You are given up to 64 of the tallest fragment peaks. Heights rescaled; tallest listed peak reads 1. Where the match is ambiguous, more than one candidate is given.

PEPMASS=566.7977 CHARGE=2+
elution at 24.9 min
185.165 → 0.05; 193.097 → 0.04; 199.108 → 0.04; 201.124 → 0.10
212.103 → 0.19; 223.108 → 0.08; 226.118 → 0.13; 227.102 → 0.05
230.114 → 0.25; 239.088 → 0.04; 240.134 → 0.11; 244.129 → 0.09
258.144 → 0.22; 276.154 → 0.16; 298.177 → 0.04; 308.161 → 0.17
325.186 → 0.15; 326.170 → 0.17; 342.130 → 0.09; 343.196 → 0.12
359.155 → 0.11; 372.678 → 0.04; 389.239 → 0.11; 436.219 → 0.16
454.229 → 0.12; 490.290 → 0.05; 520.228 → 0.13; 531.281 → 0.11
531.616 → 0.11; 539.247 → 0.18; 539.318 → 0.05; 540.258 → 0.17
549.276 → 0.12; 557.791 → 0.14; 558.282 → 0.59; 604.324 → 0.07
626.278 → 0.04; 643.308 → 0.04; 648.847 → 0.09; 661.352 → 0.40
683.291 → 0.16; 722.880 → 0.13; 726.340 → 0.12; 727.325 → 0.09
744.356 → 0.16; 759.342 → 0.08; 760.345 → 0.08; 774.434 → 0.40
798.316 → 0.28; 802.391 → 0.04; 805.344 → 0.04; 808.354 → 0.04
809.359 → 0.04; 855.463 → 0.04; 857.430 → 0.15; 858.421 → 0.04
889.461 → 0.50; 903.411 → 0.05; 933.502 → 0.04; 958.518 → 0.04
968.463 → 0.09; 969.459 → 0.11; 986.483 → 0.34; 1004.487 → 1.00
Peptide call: KDDLGNTLEK - secure
Modifications: none
Theoretical neutral mass: 1131.5772 Da
Matched intensity: 59%
Precursor neutral mass: 1131.581 Da
Order taken from the database: none
What each peak is:
185.165 → 0.05 = none; 193.097 → 0.04 = none; 199.108 → 0.04 = none; 201.124 → 0.10 = none
212.103 → 0.19 = none; 223.108 → 0.08 = none; 226.118 → 0.13 = b2-H2O; 227.102 → 0.05 = b2-NH3
230.114 → 0.25 = none; 239.088 → 0.04 = none; 240.134 → 0.11 = none; 244.129 → 0.09 = b2
258.144 → 0.22 = y2-H2O; 276.154 → 0.16 = y2; 298.177 → 0.04 = none; 308.161 → 0.17 = none
325.186 → 0.15 = none; 326.170 → 0.17 = none; 342.130 → 0.09 = b3-NH3; 343.196 → 0.12 = none
359.155 → 0.11 = b3; 372.678 → 0.04 = b7 2+; 389.239 → 0.11 = y3; 436.219 → 0.16 = none
454.229 → 0.12 = b4-H2O; 490.290 → 0.05 = y4; 520.228 → 0.13 = none; 531.281 → 0.11 = none
531.616 → 0.11 = none; 539.247 → 0.18 = none; 539.318 → 0.05 = none; 540.258 → 0.17 = none
549.276 → 0.12 = none; 557.791 → 0.14 = p-H2O 2+; 558.282 → 0.59 = p-NH3 2+; 604.324 → 0.07 = y5
626.278 → 0.04 = b6-NH3; 643.308 → 0.04 = b6; 648.847 → 0.09 = none; 661.352 → 0.40 = y6
683.291 → 0.16 = none; 722.880 → 0.13 = none; 726.340 → 0.12 = b7-H2O; 727.325 → 0.09 = b7-NH3
744.356 → 0.16 = b7; 759.342 → 0.08 = none; 760.345 → 0.08 = none; 774.434 → 0.40 = y7
798.316 → 0.28 = none; 802.391 → 0.04 = none; 805.344 → 0.04 = none; 808.354 → 0.04 = none
809.359 → 0.04 = none; 855.463 → 0.04 = none; 857.430 → 0.15 = b8; 858.421 → 0.04 = none
889.461 → 0.50 = y8; 903.411 → 0.05 = none; 933.502 → 0.04 = none; 958.518 → 0.04 = none
968.463 → 0.09 = b9-H2O; 969.459 → 0.11 = b9-NH3; 986.483 → 0.34 = b9; 1004.487 → 1.00 = y9

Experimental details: Organism of origin: Homo sapiens. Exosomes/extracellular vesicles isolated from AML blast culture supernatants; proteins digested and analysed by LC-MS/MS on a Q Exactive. Sample details: material: exosomes (extracellular vesicles) from AML blasts; clinical group: acute myeloid leukemia; method: LC-MS/MS, Q Exactive. Acquired with HCD fragmentation.